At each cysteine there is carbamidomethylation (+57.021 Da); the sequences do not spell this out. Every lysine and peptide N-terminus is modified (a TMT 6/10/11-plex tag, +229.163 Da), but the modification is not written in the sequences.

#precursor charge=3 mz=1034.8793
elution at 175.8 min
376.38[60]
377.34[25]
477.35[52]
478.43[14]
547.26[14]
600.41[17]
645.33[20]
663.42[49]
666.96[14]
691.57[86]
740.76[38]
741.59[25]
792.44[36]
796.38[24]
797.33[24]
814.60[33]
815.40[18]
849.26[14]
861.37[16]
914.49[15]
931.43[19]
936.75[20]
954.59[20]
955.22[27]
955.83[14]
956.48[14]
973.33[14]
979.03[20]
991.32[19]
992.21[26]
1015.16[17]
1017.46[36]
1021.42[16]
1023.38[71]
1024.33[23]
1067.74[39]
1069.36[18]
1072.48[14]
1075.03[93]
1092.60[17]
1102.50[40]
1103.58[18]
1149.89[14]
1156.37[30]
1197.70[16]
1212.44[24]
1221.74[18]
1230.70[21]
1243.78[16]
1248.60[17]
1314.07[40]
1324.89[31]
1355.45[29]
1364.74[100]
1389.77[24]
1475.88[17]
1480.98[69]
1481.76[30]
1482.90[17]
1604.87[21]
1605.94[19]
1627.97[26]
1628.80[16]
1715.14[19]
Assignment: VVGDPVSAIEQGVFSGTQFYEWTK (99%)
Modifications: only the fixed ones; Precursor mass error: +1.5 ppm; Explained intensity: 56%; Backbone bonds with an ion: 15 of 23; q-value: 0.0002; From protein: Fungal lipase-like domain-containing protein (PAPYR_6873, A0ABQ8UHG1); Observed mass: 3101.616 Da; Residues the ladder does not order: V1-D4, P5-V6, S7-A8, E10-Q11, G16-T17, F19-Y20
Fragment matches:
376.38[60] [y1]
377.34[25] [unassigned]
477.35[52] [y2]
478.43[14] [y2 isotope]
547.26[14] [unassigned]
600.41[17] [b4]
645.33[20] [unassigned]
663.42[49] [y3]
666.96[14] [unassigned]
691.57[86] [b12++]
740.76[38] [b13++]
741.59[25] [unassigned]
792.44[36] [y4]
796.38[24] [b6]
797.33[24] [unassigned]
814.60[33] [b14++]
815.40[18] [unassigned]
849.26[14] [b15-H2O++]
861.37[16] [y12++]
914.49[15] [unassigned]
931.43[19] [unassigned]
936.75[20] [unassigned]
954.59[20] [b8]
955.22[27] [unassigned]
955.83[14] [unassigned]
956.48[14] [unassigned]
973.33[14] [unassigned]
979.03[20] [unassigned]
991.32[19] [unassigned]
992.21[26] [b18-H2O++]
1015.16[17] [unassigned]
1017.46[36] [unassigned]
1021.42[16] [unassigned]
1023.38[71] [unassigned]
1024.33[23] [unassigned]
1067.74[39] [b9]
1069.36[18] [unassigned]
1072.48[14] [unassigned]
1075.03[93] [y16++ or b19++]
1092.60[17] [unassigned]
1102.50[40] [y6]
1103.58[18] [y6 isotope]
1149.89[14] [unassigned]
1156.37[30] [b20++]
1197.70[16] [unassigned]
1212.44[24] [unassigned]
1221.74[18] [unassigned]
1230.70[21] [y7]
1243.78[16] [unassigned]
1248.60[17] [unassigned]
1314.07[40] [b22++]
1324.89[31] [b11]
1355.45[29] [b23-H2O++]
1364.74[100] [unassigned]
1389.77[24] [unassigned]
1475.88[17] [y10]
1480.98[69] [b13]
1481.76[30] [unassigned]
1482.90[17] [unassigned]
1604.87[21] [y11-H2O]
1605.94[19] [y11-H2O isotope]
1627.97[26] [b14]
1628.80[16] [b14 isotope]
1715.14[19] [b15]

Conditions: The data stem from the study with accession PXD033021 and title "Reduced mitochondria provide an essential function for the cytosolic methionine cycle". Biological source: Paratrimastix pyriformis. The sample: material: cells; tmt channels: differential centrifugation subcellular fractions (LOPIT). Cleavage enzyme: trypsin. MS instrument: Orbitrap Fusion | fragmentation: CID. Expect fragment mass errors of up to 0.5 m/z.